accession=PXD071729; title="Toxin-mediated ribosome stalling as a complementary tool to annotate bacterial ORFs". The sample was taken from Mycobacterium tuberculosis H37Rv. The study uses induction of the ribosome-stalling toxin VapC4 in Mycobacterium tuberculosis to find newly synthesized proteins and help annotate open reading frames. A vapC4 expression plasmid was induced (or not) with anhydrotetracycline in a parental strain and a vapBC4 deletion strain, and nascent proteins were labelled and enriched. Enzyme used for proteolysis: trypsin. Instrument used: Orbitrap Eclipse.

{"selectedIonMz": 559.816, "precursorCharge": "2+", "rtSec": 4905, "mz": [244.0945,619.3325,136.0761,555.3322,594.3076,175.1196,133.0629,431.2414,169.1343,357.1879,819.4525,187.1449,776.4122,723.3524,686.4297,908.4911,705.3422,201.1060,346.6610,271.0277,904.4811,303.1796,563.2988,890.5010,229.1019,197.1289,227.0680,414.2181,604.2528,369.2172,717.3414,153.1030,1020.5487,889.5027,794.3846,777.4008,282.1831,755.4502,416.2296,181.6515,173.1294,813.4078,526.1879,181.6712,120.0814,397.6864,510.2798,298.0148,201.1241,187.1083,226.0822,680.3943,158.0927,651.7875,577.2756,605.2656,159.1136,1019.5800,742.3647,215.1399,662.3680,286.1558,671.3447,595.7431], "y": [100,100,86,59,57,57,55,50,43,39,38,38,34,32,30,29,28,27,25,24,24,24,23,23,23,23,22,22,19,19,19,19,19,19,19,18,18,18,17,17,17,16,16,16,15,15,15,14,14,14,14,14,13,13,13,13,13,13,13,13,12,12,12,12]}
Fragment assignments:
* 175.1196 = y1 +R
* 619.3325 = y5
* 819.4525 = y7 +SI
* 510.2798 = y9^2+ +SL
* 187.1083 = b2 +VS
* 158.0927 = y1-NH3
* 282.1831 = b3-H2O
* 369.2172 = b4-H2O
* 813.4078 = b8-H2O
* 159.1136 = a2
Sequences that fit: {"VSLSIPSM(ox)LR": "99%"}
Modifications: oxidation on M8
Molecular formula: C48H87N13O15S
Monoisotopic mass: 1117.6165 Da
Bonds covered: 5 of 9
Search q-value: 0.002
Protein match: Long-chain-fatty-acid--AMP ligase FadD23 (fadD23, P9WQ47)
Protein positions: 2-11
Taxon: Mycobacterium tuberculosis
Neutral mass: 1117.617 Da